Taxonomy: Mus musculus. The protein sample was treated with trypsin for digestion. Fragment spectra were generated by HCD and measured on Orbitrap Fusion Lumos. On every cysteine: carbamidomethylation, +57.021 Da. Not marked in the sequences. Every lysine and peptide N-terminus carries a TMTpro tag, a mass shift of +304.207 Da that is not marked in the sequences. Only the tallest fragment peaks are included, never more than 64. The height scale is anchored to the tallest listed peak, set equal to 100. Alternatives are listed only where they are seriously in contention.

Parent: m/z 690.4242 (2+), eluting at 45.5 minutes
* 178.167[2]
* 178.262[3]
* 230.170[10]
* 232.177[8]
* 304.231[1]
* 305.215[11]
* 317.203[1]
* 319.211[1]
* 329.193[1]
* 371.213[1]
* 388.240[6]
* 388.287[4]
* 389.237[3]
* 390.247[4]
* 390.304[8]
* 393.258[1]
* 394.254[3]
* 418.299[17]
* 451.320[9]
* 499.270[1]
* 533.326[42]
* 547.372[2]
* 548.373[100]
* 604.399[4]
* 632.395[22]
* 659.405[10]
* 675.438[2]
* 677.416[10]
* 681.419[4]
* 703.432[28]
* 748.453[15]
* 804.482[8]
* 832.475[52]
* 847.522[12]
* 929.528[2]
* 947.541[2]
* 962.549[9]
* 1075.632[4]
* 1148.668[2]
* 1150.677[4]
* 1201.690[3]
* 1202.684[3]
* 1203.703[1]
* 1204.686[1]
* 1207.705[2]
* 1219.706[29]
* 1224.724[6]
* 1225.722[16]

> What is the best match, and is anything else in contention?
LDVAEPK
Match confidence: very high

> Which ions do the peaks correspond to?
* 305.215 = tag ion
* 390.304 = a1
* 418.299 = b1
* 451.320 = y1
* 533.326 = b2
* 548.373 = y2
* 604.399 = a3
* 632.395 = b3
* 659.405 = y3-H2O
* 675.438 = a4
* 677.416 = y3
* 681.419 = precursor-H2O 2+
* 703.432 = b4
* 748.453 = y4
* 804.482 = a5
* 832.475 = b5
* 847.522 = y5
* 929.528 = b6
* 962.549 = y6

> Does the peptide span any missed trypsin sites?
No site was missed.

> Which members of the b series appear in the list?
b1, b2, b3, b4, b5 and b6.